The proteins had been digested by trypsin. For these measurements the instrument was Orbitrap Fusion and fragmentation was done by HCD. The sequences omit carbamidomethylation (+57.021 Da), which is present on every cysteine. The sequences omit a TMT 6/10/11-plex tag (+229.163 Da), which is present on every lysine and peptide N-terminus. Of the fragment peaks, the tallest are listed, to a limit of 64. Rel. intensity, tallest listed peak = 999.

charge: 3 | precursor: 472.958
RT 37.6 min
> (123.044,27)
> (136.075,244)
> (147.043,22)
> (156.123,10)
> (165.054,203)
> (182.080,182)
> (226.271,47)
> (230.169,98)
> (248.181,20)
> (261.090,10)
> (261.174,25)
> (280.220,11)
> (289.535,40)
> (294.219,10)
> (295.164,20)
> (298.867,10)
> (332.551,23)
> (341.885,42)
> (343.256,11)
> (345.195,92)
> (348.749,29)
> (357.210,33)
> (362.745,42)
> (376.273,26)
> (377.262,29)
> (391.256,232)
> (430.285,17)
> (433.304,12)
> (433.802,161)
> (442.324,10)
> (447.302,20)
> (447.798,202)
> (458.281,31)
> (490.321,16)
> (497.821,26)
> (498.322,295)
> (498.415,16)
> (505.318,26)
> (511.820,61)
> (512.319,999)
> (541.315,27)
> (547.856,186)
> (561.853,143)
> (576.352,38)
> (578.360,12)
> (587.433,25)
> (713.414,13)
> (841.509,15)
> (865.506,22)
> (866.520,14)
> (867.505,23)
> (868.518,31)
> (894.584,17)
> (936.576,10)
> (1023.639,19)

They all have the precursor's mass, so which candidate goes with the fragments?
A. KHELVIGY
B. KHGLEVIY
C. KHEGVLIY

Choice B (KHGLEVIY). Matches (b and y ions) = 4 for A, 10 for B and 7 for C.

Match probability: 99%
Matched peaks:
182.08 y1 +Y
295.16 y2 +I
294.22 b1 2+ +K
362.75 b2 2+ +H
391.26 b3 2+ +G
894.58 b4 +L
447.80 b4 2+
1023.64 b5 +E
512.32 b5 2+
561.85 b6 2+ +V
136.08 imm. Y
230.17 intact tag